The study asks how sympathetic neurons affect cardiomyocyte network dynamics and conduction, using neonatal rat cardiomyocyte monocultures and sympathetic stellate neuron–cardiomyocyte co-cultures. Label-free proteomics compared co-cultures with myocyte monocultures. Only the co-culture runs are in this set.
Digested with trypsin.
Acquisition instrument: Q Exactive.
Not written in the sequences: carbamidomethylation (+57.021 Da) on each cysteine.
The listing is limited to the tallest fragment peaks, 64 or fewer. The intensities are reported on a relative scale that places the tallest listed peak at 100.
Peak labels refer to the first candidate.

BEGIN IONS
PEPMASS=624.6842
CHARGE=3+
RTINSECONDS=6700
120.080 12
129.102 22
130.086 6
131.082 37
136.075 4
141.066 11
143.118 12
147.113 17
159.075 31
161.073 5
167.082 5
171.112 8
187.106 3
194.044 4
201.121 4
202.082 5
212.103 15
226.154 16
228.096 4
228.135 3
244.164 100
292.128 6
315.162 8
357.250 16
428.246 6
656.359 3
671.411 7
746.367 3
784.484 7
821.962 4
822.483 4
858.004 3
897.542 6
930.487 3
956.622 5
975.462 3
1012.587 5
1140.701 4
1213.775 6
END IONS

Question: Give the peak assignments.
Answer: 147.113: y1, 244.164: y2, 357.250: y3, 671.411: y6, 784.484: y7, 1012.587: y9, 1140.701: y10, 821.962: y15^2, 159.075: b2, 975.462: b10, 129.102: y1-18, 130.086: y1-17, 226.154: y2-18, 141.066: b2-18, 212.103: b3-18, 131.082: a2, 201.121: LS internal, 202.082: SN internal, 315.162: LSN internal, 428.246: ILSN internal

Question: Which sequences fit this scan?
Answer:
  ASASSTNLKDILSNLIPK | 99%